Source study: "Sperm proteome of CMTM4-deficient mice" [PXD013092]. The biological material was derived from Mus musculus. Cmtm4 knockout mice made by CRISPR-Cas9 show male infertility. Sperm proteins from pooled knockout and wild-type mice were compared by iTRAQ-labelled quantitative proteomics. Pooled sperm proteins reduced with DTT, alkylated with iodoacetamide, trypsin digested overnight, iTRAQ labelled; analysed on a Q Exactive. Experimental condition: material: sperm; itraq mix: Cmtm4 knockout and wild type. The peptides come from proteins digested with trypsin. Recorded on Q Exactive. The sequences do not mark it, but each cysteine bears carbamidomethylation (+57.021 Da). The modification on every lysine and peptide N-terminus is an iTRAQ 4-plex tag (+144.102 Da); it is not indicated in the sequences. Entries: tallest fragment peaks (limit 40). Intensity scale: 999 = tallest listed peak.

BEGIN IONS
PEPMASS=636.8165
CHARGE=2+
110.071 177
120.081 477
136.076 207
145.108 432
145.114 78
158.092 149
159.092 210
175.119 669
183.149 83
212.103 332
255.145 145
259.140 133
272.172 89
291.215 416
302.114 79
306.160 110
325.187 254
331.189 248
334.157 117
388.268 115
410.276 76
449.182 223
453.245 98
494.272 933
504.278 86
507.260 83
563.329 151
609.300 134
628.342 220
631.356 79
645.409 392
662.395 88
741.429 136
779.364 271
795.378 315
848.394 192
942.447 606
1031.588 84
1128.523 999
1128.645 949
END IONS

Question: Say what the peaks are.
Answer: 175.119 [y1 +R]; 494.272 [y4 +FAT]; 609.300 [y5 +D]; 795.378 [y6 +W]; 942.447 [y7 +F]; 331.189 [b1 +W]; 779.364 [b4 +FWD]; 158.092 [y1-NH3]; 259.140 [y2-NH3]; 449.182 [internal FWD]; 120.081 [Imm-F]; 159.092 [Imm-W]; 145.108 [whole tag]

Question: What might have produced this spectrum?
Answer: WFWDFATR
ID confidence: confident, 99%

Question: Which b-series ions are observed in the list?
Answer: b1 and b4.